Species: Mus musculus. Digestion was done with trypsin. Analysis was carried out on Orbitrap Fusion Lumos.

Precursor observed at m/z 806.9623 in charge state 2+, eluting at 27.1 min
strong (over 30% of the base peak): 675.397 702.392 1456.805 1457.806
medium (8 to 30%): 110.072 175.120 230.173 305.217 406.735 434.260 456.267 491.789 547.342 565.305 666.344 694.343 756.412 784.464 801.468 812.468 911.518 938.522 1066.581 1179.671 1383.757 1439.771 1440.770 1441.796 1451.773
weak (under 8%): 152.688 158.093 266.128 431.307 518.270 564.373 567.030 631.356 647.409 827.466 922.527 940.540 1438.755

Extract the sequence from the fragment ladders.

With m/z 806.9623 and charge 2+, the precursor has a neutral mass of 1611.910 Da.

Take water plus a proton (19.018) as the start and read the y series from the C-terminus:
y1 175.120: +156.102 = R
y? 518.270: +343.150 = an open gap
y? 631.356: +113.086 = L/I
y? 702.392: +71.036 = A
y? 801.468: +99.076 = V
y? 938.522: +137.054 = H
y? 1066.581: +128.059 = Q
y? 1179.671: +113.090 = L/I
Last y ion to whole peptide (MH+): 433.25 = E with the terminal +304.21

Reading from the N-terminal end, the b series starts at a proton (1.007):
b1 434.260: +433.253 = E with the terminal +304.21
b2 547.342: +113.082 = L/I
b3 675.397: +128.055 = Q
b4 812.468: +137.071 = H

These singly charged ions give only part of the sequence: [+304.2071]-ELQHVAL(343.150 Da)R. Mass does not tell L from I, so L stands for either.

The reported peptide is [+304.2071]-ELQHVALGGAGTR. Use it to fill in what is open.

Gap 343.150 -> GGAGT (343.149)
The whole peptide comes to 1611.902 Da, against 1611.910 measured.

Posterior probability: 99%
Marked peaks: immonium H = 110.072, y1-NH3 = 158.093, y1 = 175.120, internal QH = 266.128, intact tag = 305.217, b1 = 434.260, b6 2+ = 491.789, y6 = 518.270, b2 = 547.342, y7 = 631.356, a3 = 647.409, b3 = 675.397, y8 = 702.392, a4 = 784.464, y9 = 801.468, b4 = 812.468, y10 = 938.522, y11 = 1066.581, y12 = 1179.671